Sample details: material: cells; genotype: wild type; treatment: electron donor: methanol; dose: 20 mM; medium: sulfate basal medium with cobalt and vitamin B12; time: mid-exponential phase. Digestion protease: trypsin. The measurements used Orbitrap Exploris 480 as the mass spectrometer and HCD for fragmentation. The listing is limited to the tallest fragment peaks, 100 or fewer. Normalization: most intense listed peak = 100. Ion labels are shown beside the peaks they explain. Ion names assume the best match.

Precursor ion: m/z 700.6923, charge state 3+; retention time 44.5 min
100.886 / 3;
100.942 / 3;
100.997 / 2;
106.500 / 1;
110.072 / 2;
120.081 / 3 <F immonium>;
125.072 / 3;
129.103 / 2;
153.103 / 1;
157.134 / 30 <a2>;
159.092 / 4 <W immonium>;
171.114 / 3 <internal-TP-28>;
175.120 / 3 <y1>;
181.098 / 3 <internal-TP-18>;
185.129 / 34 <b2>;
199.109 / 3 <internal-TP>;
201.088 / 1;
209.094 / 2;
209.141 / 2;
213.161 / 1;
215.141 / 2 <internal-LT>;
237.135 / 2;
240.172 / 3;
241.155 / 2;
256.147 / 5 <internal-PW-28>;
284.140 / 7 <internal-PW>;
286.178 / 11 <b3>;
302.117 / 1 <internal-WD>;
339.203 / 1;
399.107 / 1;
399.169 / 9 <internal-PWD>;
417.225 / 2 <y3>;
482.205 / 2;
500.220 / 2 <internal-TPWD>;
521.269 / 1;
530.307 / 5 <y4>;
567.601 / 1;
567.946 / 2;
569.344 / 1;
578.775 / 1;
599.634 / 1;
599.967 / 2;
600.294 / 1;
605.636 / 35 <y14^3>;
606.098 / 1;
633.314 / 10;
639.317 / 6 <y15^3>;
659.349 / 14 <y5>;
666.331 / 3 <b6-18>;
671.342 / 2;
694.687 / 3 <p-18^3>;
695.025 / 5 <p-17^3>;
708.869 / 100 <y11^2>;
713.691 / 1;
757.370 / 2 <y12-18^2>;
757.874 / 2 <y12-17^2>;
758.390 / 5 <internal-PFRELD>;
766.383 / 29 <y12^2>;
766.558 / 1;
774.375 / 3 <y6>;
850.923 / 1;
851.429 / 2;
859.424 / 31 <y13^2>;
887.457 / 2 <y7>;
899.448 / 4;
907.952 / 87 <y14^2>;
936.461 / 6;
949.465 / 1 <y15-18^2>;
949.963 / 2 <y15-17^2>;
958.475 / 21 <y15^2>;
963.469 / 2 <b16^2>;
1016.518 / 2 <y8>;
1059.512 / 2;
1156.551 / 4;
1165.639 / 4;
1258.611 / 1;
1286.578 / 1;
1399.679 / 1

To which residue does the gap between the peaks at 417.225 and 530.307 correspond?
Measured gap 113.082 versus residue mass 113.084: a match to leucine or isoleucine (L/I).

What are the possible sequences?
* ALTPWDPFRELDELQNR [99%]